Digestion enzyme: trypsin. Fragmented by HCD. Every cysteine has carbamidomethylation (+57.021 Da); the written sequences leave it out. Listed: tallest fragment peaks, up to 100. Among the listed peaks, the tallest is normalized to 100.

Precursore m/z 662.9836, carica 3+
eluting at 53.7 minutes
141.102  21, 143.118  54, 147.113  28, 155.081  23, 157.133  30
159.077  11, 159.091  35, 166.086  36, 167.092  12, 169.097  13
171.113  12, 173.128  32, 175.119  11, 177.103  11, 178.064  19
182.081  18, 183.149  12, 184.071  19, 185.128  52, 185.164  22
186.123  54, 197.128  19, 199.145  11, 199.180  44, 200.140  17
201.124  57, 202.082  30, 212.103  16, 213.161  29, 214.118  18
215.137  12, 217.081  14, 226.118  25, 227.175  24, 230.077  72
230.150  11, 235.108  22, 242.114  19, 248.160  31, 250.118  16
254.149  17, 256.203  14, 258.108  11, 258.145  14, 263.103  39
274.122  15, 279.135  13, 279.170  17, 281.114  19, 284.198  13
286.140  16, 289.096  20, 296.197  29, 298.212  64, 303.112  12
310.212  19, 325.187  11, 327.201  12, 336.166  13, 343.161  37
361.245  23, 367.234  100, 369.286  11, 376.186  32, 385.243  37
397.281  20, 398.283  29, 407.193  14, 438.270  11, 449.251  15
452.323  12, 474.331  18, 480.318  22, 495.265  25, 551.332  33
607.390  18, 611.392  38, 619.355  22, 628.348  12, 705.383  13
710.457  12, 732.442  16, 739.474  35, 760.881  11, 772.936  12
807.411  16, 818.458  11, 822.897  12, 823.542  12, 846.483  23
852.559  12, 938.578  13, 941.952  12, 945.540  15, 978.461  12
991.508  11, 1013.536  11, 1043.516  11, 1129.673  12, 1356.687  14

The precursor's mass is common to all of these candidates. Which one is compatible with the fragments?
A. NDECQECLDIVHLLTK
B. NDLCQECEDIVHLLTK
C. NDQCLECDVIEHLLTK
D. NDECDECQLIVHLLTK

NDLCQECEDIVHLLTK, candidate B.

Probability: 99%
Ions assigned:
- b2, 230.08
- y5, 611.39
- b3, 343.16
- y2, 248.16
- a2, 202.08
- y1, 147.11
- y3, 361.25
- y4, 474.33
- y11, 1356.69
- y8, 938.58
- y6, 710.46
- y7, 823.54
- y13(2+), 822.90
- y2-18, 230.15